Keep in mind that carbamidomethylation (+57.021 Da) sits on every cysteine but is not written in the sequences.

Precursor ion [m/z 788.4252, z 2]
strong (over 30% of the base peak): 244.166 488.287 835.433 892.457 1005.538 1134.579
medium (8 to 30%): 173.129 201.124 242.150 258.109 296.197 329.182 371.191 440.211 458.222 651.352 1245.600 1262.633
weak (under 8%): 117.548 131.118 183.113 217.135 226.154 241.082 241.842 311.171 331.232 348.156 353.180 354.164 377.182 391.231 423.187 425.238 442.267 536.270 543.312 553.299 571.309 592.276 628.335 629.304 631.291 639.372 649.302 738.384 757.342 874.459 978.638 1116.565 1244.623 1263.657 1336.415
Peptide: LSIQELGPSYPFPK
How sure: 0.99
Molecular formula: C75H114N16O21
Theoretical neutral mass: 1574.8344 Da
Mass error: +0.9 ppm
Matched intensity: 90%
Backbone bonds with an ion: 11 of 13
Precursor neutral mass: 1574.836 Da
Order not fixed by the main ion series: L1-S2, P13-K14
Fragment assignments: y2 = 244.166, y3 = 391.231, y4 = 488.287, y5 = 651.352, y6 = 738.384, y7 = 835.433, y8 = 892.457, y9 = 1005.538, y10 = 1134.579, y11 = 1262.633, b2 = 201.124, b4 = 442.267, b5 = 571.309, y2-H2O = 226.154, y8-H2O = 874.459, y10-H2O = 1116.565, y11-H2O = 1244.623, y11-NH3 = 1245.600, b2-H2O = 183.113, b3-H2O = 296.197, b4-NH3 = 425.238, b5-H2O = 553.299, a2 = 173.129, a5 = 543.312, internal-IQ = 242.150, internal-QE = 258.109, internal-SIQ-H2O = 311.171, internal-SIQ = 329.182, internal-PSY = 348.156, internal-IQE-H2O = 353.180, internal-IQE = 371.191, internal-SIQE = 458.222, internal-PSYPF = 592.276

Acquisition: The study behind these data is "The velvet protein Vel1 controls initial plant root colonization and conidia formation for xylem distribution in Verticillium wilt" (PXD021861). This sample is of Verticillium dahliae JR2 origin. Mycelium grown 72 h in potato dextrose medium; lysate GFP-Trap pull-down, glycine elution, chloroform-methanol precipitation, RapiGest, trypsin digestion, StageTip cleanup; nanoLC on PepMap C18 50 cm column, Q Exactive HF, HCD, label-free quantification. Digest: trypsin. Mass spectrometer used: Q Exactive HF. The peak lists were processed by MaxQuant, which moves fragments of known charge to their 1+ m/z.